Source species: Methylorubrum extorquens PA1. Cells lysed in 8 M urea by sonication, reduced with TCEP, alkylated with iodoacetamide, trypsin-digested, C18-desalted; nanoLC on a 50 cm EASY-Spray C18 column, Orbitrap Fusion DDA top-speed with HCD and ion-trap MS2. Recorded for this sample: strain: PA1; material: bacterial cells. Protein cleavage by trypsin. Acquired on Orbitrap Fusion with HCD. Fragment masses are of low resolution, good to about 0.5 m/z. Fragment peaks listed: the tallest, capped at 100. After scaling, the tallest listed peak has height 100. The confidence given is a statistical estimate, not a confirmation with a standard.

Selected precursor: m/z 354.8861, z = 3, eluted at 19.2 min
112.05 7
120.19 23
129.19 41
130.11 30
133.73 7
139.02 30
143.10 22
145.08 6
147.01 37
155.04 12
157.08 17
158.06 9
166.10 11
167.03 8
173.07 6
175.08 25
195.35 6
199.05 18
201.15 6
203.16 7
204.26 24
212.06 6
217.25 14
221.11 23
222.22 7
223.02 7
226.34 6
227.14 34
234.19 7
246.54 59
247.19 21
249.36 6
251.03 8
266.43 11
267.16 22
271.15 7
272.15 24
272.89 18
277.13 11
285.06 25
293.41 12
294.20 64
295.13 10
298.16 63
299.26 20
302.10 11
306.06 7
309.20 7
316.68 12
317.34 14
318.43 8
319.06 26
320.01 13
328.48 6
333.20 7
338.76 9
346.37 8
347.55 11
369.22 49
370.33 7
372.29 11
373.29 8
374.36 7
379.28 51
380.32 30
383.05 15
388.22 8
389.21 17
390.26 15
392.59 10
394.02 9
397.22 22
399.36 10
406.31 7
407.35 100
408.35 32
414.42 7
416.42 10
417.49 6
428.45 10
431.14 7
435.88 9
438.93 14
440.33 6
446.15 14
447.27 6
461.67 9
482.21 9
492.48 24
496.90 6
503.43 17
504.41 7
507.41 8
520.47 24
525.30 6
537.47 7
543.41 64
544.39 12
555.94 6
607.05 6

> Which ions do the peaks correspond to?
147.01: y1 +K, 246.54: y2 +V, 317.34: y3 +A, 543.41: y5 +PE, 294.20: b2 +RH, 407.35: b3 +L, 520.47: b4 +I, 379.28: a3, 129.19: a1 or y1-H2O, 408.35: b3 13C, 544.39: y5 13C

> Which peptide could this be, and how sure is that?
RHLIPEAVK
ID confidence: 99%

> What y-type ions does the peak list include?
y1, y2, y3 and y5.

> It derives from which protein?
Lon protease (lon, A0AAX3WQH4), residues 510 to 518 (other genes whose proteins hold it: 1).

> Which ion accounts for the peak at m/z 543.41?
At m/z 543.41 the ion is y5, which denotes the last 5 residues (PEAVK), charge 1+.